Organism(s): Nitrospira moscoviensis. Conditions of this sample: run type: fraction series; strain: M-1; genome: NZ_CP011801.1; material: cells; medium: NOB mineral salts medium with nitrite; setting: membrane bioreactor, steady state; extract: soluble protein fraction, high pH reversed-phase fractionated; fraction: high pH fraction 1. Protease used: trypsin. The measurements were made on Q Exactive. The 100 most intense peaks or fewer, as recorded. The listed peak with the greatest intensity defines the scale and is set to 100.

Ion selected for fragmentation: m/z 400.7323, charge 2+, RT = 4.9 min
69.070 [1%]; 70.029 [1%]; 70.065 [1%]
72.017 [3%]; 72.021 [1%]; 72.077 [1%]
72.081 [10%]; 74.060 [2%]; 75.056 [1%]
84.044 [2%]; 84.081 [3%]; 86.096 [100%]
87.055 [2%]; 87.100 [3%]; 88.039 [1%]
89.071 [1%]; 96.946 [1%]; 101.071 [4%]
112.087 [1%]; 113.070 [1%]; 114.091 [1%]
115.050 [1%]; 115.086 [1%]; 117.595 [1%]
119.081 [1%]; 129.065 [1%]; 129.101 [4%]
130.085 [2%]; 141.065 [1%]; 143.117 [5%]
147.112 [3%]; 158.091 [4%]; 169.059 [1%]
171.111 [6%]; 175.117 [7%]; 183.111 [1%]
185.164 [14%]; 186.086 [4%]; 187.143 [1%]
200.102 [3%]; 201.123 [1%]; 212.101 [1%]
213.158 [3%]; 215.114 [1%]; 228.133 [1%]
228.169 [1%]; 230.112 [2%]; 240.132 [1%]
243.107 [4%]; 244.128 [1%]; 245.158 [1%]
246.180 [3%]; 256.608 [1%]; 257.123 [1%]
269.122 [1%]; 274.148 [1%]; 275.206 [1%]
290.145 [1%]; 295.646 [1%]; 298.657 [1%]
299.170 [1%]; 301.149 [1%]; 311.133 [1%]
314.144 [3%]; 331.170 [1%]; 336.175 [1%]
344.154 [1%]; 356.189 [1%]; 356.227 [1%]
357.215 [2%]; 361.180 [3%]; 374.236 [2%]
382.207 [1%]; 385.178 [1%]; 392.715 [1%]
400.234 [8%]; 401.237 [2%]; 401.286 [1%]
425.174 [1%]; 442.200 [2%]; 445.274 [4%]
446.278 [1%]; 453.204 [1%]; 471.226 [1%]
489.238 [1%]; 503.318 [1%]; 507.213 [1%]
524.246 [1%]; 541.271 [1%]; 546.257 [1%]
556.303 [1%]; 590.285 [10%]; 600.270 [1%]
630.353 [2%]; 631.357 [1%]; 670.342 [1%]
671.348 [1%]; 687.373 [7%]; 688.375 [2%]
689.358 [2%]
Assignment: LGGQAQVK
Confidence: 99%
Calculated monoisotopic mass: 799.4552 Da | Precursor error: -6.4 ppm | Explained intensity: 67% | Cleavages seen: 7 of 7 | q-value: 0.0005 | Measured neutral mass: 799.450 Da
Fragment matches:
| m/z | ion |
|---|---|
| 147.11 | y1+ |
| 246.18 | y2+ |
| 374.24 | y3+ |
| 445.27 | y4+ |
| 630.35 | y6+ |
| 687.37 | y7+ |
| 171.11 | b2+ |
| 228.13 | b3+ |
| 356.19 | b4+ |
| 129.10 | y1-H2O+ |
| 130.09 | y1-NH3+ |
| 228.17 | y2-H2O+ |
| 356.23 | y3-H2O+ |
| 357.22 | y3-NH3+ |
| 556.30 | y5-NH3+ |
| 670.34 | y7-NH3+ |
| 143.12 | a2+ |
| 87.06 | internal GG-CO |
| 115.05 | internal GG |
| 158.09 | internal GQ-CO |
| 186.09 | internal GQ |
| 200.10 | internal QA |
| 243.11 | internal GGQ |
| 257.12 | internal GQA |
| 299.17 | internal AQV |
| 314.14 | internal GGQA |
| 385.18 | internal GQAQ |
| 72.08 | immonium V |
| 84.04 | immonium Q-NH3 |
| 84.08 | immonium K-NH3 |
| 86.10 | immonium L/I |
| 101.07 | immonium Q |
| 87.10 | immonium L/I isotope |
| 446.28 | y4+ isotope |
| 631.36 | y6+ isotope |
| 671.35 | y7-NH3+ isotope |
| 688.38 | y7+ isotope |